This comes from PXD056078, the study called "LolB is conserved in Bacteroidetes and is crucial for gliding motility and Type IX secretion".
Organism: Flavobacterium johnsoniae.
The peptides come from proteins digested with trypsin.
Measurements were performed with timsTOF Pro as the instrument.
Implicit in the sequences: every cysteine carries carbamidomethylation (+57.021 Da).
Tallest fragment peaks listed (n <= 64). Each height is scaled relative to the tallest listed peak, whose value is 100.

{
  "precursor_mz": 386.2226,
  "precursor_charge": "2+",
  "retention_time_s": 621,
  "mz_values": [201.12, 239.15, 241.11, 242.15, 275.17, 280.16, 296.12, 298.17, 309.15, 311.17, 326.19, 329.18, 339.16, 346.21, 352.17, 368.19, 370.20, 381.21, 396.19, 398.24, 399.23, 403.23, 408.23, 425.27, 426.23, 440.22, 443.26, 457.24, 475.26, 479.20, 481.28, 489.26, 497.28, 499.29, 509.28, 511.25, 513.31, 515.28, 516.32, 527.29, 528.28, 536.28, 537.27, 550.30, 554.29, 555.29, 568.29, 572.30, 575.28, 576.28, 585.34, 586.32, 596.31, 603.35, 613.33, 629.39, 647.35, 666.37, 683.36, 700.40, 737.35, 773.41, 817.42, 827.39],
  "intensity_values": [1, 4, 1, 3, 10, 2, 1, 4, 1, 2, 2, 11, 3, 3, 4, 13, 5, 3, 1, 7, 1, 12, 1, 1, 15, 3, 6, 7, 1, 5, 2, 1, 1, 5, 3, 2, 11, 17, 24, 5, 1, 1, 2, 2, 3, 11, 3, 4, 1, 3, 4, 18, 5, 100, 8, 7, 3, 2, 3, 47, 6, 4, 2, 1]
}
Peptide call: APSLQQK
How sure: 99%
Chemical formula: C33H58N10O11
Share of listed intensity explained: 58%
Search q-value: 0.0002
Stretches of unproven order: Q6-K7
Annotated peaks:
y(5): 603.35
y(6): 700.40
y(4): 516.32
y(5)-NH3: 586.32
int. PSLQ: 426.23
y(3): 403.23
int. SLQ: 329.18
y(2): 275.17
int. SLQQ: 457.24
y(4)-NH3: 499.29
y(5)-H2O: 585.34
int. PSLQQ: 554.29
int. SLQ-H2O: 311.17
b(5): 497.28